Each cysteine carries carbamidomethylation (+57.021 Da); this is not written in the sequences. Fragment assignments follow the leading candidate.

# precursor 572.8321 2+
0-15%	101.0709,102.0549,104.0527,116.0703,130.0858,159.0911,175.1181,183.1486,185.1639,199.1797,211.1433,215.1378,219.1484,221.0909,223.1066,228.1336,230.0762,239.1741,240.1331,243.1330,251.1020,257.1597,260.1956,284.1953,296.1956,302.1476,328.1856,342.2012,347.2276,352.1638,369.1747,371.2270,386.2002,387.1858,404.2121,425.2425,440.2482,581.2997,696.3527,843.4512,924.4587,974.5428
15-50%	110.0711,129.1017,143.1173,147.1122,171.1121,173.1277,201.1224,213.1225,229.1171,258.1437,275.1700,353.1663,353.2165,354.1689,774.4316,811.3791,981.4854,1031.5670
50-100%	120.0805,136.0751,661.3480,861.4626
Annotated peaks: 147.1122 (y1+); 275.1700 (y2+); 404.2121 (y3+); 661.3480 (y6+); 774.4316 (y7+); 861.4626 (y8+); 974.5428 (y9+); 1031.5670 (y10+); 171.1121 (b2+); 284.1953 (b3+); 371.2270 (b4+); 129.1017 (y1-H2O+); 130.0858 (y1-NH3+); 257.1597 (y2-H2O+); 258.1437 (y2-NH3+); 386.2002 (y3-H2O+); 387.1858 (y3-NH3+); 843.4512 (y8-H2O+); 353.2165 (b4-H2O+); 143.1173 (a2+); 173.1277 (LS-CO internal); 201.1224 (LS internal); 215.1378 (LE-CO internal); 243.1330 (LE internal); 101.0709 (imm. Q); 102.0549 (imm. E)
Sequence: LGLSLSGLEQK (prob. 0.99)
PTMs: none | Elemental formula: C50H89N13O17 | Calculated monoisotopic mass: 1143.6499 Da | Backbone bonds with an ion: 8 of 10 | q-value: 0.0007 | Observed mass: 1143.650 Da | Termini: one end was not made by the enzyme | Order taken from the database: S6-L8

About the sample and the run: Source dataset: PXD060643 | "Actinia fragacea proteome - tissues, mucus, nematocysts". The specimen is from Actinia fragacea. The sample: extract: SDT buffer protein extract, trypsin digest. Enzyme used for proteolysis: trypsin. The spectra come from Q Exactive HF, and fragmentation was by HCD.